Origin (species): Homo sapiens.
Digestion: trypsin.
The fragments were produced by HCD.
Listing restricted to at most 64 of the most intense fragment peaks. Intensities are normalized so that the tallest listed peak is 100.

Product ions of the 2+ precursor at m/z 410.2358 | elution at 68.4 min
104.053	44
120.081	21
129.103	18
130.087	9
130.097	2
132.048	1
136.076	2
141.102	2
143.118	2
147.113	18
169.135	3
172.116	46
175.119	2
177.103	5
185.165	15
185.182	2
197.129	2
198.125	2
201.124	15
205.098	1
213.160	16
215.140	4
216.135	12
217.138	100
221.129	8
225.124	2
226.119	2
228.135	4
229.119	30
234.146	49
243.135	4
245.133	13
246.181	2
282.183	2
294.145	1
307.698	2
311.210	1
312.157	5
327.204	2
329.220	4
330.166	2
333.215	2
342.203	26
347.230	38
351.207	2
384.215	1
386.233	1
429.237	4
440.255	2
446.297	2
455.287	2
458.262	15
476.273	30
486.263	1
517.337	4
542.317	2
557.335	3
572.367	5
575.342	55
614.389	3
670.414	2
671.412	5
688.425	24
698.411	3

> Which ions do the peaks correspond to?
147.11 is y1; 234.15 is y2; 347.23 is y3; 476.27 is y4; 575.34 is y5; 688.43 is y6; 245.13 is b2; 129.10 is y1-H2O; 130.09 is y1-NH3; 216.14 is y2-H2O; 329.22 is y3-H2O; 458.26 is y4-H2O; 557.34 is y5-H2O; 670.41 is y6-H2O; 217.14 is a2; 185.17 is int LV-CO; 201.12 is int LS; 213.16 is int LV; 215.14 is int EL-CO; 225.12 is int EL-H2O; 229.12 is int VE; 243.14 is int EL; 312.16 is int ELS-H2O; 330.17 is int ELS; 342.20 is int LVE; 429.24 is int VELS; 455.29 is int LVEL; 104.05 is imm(M)

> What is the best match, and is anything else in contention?
MLVELSK
Probability: 99%
Also possible: nothing close

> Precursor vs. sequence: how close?
By calculation the m/z is 410.2359, which means an error of -0.2 ppm.